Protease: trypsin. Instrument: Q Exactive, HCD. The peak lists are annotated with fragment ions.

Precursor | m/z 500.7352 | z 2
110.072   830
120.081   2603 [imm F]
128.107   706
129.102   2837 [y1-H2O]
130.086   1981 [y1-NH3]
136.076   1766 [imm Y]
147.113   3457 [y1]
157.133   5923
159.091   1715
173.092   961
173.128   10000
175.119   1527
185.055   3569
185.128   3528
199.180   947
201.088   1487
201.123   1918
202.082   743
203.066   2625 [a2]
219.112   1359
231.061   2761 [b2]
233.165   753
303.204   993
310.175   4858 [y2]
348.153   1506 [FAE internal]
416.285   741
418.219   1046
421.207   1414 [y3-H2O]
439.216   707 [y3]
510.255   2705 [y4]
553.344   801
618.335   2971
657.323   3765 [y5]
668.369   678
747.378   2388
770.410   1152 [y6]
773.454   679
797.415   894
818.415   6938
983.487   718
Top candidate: DDLFAEYK 0.99
Calculated mass: 999.4549 Da
Cleavages seen: 6 of 7
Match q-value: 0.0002
Measured neutral mass: 999.456 Da